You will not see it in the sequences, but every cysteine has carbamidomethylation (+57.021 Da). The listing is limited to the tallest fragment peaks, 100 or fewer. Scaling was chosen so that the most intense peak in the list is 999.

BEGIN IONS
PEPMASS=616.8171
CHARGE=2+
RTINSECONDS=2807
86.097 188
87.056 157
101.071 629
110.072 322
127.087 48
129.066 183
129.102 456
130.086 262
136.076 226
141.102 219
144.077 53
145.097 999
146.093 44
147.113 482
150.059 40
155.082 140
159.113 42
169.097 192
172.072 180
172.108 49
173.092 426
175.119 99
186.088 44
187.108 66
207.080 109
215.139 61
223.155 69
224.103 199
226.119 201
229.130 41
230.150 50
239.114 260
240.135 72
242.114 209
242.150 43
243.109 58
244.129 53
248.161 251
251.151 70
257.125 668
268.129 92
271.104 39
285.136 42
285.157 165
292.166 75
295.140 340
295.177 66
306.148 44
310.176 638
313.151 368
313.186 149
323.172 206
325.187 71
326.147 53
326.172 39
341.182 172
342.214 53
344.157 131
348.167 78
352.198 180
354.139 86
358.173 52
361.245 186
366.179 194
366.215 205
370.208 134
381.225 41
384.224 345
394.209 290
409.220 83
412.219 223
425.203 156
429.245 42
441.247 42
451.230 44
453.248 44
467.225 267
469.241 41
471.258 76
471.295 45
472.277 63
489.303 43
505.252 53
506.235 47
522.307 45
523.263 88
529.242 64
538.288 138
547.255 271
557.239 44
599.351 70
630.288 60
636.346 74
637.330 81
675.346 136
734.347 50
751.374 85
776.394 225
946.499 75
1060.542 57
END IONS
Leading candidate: TANGITHIDYK (0.99)
Modifications: none | Molecular formula: C54H85N15O18 | Calculated mass: 1231.6197 Da | Error: -0.0 ppm | Intensity explained: 41% | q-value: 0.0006 | Protein match: Small ribosomal subunit protein bS18 (rpsR, P66467) | Residues: 19-29 | Taxon: Staphylococcus aureus | Neutral mass: 1231.620 Da | Peptide ends: one end was not made by the enzyme | Order not fixed by the main ion series: T1-A2
Ion assignments: a2 = 145.097; y2 = 310.176; y1 = 147.113; y1-H2O = 129.102; b2 = 173.092; Imm-H = 110.072; int THID = 467.225; y1-NH3 = 130.086; Imm-Y = 136.076; y6 = 776.394; int HID = 366.179; Imm-L/I = 86.097; int ITH = 352.198; int NGI = 285.157; Imm-N = 87.056; y3 = 425.203; b2-H2O = 155.082; y4 = 538.288; y5 = 675.346; b4 = 344.157; int GITH = 409.220; y2-H2O = 292.166; y8 = 946.499; int HIDY = 529.242; int ANG = 243.109; y9 = 1060.542; b4-H2O = 326.147

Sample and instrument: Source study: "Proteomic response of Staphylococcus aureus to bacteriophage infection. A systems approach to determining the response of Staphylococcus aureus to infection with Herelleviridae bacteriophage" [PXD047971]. Sampled organism(s): Staphylococcus aureus. The sample: strain: SA191REV (sequence type 239); material: cells; medium: LB. Proteins were subjected to digestion with trypsin. Instrument used: Q Exactive HF.